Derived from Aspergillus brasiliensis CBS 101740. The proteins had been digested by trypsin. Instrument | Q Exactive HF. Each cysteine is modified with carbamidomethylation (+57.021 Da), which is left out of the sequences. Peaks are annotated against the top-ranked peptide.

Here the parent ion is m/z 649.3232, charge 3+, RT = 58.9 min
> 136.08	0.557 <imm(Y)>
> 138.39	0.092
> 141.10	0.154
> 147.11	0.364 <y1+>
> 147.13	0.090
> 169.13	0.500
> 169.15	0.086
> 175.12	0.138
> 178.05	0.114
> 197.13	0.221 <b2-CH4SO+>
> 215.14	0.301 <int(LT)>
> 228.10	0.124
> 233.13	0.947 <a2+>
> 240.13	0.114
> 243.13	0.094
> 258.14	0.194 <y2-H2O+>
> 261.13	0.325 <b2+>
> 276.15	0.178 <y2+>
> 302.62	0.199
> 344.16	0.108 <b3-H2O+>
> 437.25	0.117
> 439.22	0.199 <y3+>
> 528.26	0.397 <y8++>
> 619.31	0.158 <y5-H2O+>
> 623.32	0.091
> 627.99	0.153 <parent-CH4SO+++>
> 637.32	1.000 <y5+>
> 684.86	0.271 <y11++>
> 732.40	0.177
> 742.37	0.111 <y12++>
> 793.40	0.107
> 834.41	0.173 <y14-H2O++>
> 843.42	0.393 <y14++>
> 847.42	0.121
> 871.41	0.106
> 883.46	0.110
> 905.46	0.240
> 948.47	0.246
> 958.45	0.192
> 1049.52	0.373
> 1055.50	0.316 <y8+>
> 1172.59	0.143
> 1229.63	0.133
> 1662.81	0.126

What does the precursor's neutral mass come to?
From (m/z − 1.00728) × 3 we get 1944.948 Da.

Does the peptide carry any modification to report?
Yes, as follows: oxidation on M1.

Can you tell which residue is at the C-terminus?
K (lysine).

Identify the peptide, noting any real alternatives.
M[+15.9949]LTTDLSLRFDPTYEK, high, 99%

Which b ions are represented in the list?
b2.

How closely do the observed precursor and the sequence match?
Theoretical m/z 649.3240; mass error -1.3 ppm.